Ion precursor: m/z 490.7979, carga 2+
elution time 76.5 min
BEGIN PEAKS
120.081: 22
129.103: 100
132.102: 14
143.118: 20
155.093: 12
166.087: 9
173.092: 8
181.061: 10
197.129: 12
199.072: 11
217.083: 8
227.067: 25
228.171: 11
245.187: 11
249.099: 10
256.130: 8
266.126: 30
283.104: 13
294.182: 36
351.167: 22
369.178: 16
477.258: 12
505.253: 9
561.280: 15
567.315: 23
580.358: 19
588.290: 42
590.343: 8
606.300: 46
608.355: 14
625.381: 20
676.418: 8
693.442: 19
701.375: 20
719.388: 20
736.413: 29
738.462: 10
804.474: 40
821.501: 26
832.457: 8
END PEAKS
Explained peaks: y1 +L (132.102); y2 +L (245.187); b2 +HQ (266.126); b5 +KTL (608.355); b6 +Q (736.413); b2-NH3 (249.099); b4-H2O (477.258); b5-H2O (590.343); b6-NH3 (719.388); a5 (580.358)
Peptide: HQKTLQLL
Confidence: near certain
Theoretical neutral mass: 979.5815 Da; Mass error: -0.2 ppm; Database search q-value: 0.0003; Observed mass: 979.581 Da; Stretches of unproven order: H1-Q2, K3-L5

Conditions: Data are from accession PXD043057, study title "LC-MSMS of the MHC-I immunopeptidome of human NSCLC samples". Species sampled: Homo sapiens. Sample conditions: material: lung tumor tissue; clinical group: non-small cell lung carcinoma; extract: MHC class I immunoprecipitation (W6/32), eluted peptides. Sample preparation did not include digestion with a protease. Spectra from orbitrap.